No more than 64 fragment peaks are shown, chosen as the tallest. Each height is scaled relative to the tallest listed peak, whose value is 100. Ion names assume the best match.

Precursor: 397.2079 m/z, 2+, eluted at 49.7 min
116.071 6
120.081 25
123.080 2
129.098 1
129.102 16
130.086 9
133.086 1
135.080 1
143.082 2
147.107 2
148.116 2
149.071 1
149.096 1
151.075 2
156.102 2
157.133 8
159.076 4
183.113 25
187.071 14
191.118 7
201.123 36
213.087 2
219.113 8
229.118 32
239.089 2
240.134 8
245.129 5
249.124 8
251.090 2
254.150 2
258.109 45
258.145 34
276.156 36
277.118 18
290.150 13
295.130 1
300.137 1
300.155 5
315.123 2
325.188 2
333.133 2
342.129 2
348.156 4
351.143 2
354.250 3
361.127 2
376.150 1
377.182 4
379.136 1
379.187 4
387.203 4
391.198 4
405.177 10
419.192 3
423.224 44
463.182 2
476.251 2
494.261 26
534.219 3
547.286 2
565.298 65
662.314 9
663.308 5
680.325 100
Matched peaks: 120.081 = immonium F, 129.102 = y1-H2O, 130.086 = y1-NH3, 143.082 = internal AA, 159.076 = internal DA-CO, 187.071 = internal DA, 191.118 = internal AF-CO, 201.123 = a2, 219.113 = internal AF, 229.118 = b2, 249.124 = internal FE-CO, 258.109 = internal DAA, 258.145 = y2-H2O, 276.156 = y2, 277.118 = internal FE, 290.150 = internal AAF, 300.155 = b3, 348.156 = internal AFE, 405.177 = internal DAAF, 419.192 = internal AAFE, 423.224 = y3, 476.251 = y4-H2O, 494.261 = y4, 547.286 = y5-H2O, 565.298 = y5, 662.314 = y6-H2O, 680.325 = y6
Candidate peptides: {"LDAAFEK": 0.90}
Modified residues: none; Molecular formula: C36H56N8O12; Backbone bonds with an ion: 5 of 6; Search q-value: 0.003; Neutral mass: 792.401 Da; Order not fixed by the main ion series: E6-K7

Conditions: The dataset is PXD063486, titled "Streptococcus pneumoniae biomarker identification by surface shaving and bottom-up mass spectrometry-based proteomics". Source species: Streptococcus pneumoniae. The sample: strain: CCUG 17113; material: intact cells (surface-shaved peptides); medium: Columbia agar with 5% horse blood; time: 18 h (stationary phase); extract: trypsin surface shaving; method: Orbitrap Fusion Lumos, DDA. Digestion: trypsin.